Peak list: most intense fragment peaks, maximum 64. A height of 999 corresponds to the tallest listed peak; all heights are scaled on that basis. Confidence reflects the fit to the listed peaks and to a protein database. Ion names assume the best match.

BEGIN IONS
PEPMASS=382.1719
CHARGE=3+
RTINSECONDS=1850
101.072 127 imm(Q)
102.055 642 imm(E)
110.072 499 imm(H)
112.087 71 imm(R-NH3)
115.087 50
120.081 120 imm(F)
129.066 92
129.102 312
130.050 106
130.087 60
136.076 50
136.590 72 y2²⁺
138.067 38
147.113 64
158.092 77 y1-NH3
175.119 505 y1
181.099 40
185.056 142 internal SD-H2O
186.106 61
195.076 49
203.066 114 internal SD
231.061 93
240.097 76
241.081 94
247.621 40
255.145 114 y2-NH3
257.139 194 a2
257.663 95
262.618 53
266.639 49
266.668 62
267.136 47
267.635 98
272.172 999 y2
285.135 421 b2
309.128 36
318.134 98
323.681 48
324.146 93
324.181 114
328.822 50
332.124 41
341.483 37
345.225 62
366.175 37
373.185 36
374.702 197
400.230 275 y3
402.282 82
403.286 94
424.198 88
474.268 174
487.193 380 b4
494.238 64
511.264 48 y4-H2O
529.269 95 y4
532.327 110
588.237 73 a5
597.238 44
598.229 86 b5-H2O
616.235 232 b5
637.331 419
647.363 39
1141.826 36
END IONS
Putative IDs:
1. HFSDEEQPR (prob. 0.99)
Modified residues: none
Chemical formula: C48H69N15O18
Monoisotopic mass: 1143.4945 Da
Explained intensity: 59%
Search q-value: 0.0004
Protein: Uncharacterized protein (LOC112280399, A0A7I4DE27)
Measured neutral mass: 1143.494 Da
Residues the ladder does not order: H1-F2, S3-D4

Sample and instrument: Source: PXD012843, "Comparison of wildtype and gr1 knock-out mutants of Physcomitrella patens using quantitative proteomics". The sample was sourced from Physcomitrium patens. Recorded for this sample: material: protonema; treatment: high light; time: 1 h; mixed genotypes: wild type background (plastid roGFP2 sensor line) and gr1 knockout. Protease for the digest: trypsin. Precursors were fragmented using HCD; instrument: Q Exactive.